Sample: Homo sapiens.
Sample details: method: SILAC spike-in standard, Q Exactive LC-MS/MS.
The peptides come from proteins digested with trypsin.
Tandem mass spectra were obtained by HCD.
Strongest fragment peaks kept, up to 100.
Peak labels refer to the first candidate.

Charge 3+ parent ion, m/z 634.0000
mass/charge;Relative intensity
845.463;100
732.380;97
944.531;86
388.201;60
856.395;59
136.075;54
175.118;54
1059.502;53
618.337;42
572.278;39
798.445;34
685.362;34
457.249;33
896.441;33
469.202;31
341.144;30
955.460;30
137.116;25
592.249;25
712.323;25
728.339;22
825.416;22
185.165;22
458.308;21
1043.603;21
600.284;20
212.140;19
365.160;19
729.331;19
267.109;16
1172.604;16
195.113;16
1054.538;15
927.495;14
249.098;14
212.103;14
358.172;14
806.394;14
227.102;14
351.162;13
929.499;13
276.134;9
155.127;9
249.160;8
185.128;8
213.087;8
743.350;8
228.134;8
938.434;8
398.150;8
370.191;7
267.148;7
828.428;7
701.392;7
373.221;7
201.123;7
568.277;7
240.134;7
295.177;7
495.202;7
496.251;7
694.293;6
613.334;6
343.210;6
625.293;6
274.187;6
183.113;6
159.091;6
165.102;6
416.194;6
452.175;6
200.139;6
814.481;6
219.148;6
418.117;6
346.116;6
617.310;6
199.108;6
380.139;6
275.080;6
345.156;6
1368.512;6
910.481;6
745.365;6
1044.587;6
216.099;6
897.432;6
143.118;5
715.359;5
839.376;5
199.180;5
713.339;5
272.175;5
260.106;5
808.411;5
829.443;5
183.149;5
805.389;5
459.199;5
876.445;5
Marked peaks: [(845.463, "y7"), (732.380, "y6"), (944.531, "y8"), (388.201, "b3"), (856.395, "b7"), (175.118, "y1"), (618.337, "y5"), (469.202, "internal QPDQ"), (341.144, "internal QPD"), (955.460, "b8"), (728.339, "b6"), (458.308, "y4"), (1043.603, "y9"), (600.284, "b5"), (1054.538, "b9"), (185.128, "internal AI"), (213.087, "internal PD"), (228.134, "internal QV"), (938.434, "b8-NH3"), (370.191, "b3-H2O"), (274.187, "y2"), (200.139, "internal QV-CO"), (346.116, "internal NC(+57.02)A"), (275.080, "internal NC(+57.02)"), (345.156, "internal C(+57.02)AI"), (715.359, "y6-NH3"), (839.376, "b7-NH3"), (260.106, "internal MQ"), (459.199, "internal INC(+57.02)A")]
Proposed sequence: KMQPDQQVVINC(+57.02)AIVR picked at isotope +1
Conf.: strong
PTMs: carbamidomethylation on C12
Molecular formula: C80H139N25O24S2
Explained intensity: 46%
Protein match: Vasodilator-stimulated phosphoprotein (VASP, P50552)
Measured neutral mass: 1898.978 Da (M+1 peak)